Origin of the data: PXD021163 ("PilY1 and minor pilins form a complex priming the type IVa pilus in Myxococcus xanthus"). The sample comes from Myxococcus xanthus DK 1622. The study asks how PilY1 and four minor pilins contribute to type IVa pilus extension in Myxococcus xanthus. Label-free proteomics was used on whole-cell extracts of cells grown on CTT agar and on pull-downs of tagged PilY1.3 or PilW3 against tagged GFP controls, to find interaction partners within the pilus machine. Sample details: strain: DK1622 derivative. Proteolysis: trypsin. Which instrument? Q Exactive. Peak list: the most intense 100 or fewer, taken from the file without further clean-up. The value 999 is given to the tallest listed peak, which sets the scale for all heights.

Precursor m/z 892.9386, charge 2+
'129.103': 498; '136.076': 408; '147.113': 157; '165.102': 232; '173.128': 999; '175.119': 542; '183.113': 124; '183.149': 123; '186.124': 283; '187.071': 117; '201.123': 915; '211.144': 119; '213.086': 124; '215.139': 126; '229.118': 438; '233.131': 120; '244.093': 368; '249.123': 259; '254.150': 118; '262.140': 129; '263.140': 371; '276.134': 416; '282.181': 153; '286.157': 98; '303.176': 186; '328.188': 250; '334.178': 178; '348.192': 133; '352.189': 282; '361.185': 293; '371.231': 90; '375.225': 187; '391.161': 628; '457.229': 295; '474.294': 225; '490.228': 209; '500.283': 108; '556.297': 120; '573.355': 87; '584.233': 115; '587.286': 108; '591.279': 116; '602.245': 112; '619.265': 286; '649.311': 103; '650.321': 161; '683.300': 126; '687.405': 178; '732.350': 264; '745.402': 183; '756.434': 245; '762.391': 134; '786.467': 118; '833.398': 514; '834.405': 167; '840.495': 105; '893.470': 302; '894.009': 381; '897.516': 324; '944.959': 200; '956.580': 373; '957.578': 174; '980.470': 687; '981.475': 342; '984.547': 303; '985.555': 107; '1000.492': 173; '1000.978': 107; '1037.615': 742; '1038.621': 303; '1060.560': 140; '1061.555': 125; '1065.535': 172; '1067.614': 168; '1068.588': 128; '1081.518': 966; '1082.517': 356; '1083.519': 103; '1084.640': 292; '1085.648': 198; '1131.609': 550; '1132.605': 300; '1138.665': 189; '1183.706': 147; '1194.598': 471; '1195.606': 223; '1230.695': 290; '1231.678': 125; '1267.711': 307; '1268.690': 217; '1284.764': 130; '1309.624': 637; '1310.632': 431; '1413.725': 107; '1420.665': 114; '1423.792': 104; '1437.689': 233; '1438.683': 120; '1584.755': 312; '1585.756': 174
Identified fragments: 175.119: y1 +R, 361.185: y3 +GE, 490.228: y4 +E, 619.265: y5 +E, 732.350: y6 +I, 833.398: y7 +T, 980.470: y8 +F, 1081.518: y9 +T, 1194.598: y10 +L, 1309.624: y11 +D, 1437.689: y12 +Q, 1584.755: y13 +F, 201.123: b2 +TV, 348.192: b3 +F, 591.279: b5 +QD, 602.245: y5-NH3, 1420.665: y12-NH3, 183.113: b2-H2O, 173.128: a2, 391.161: FQD internal, 834.405: y7 isotope, 981.475: y8 isotope, 1082.517: y9 isotope, 1083.519: y9 2nd isotope, 1195.606: y10 isotope, 1310.632: y11 isotope, 1438.683: y12 isotope, 1585.756: y13 isotope
Best hit: TVFQDLTFTIEEGER
Certainty: 0.99
Not ruled out: none close
Modified residues: none
Formula: C79H121N19O28
Monoisotopic mass: 1783.8628 Da
Mass error: -0.1 ppm
Bond coverage: 12 of 14
Protein match: ABC transporter, ATP-binding protein (MXAN_2407, Q1D9P6)
Protein positions: 17-31
Taxon: Myxococcus xanthus
Stretches of unproven order: T1-V2, G13-E14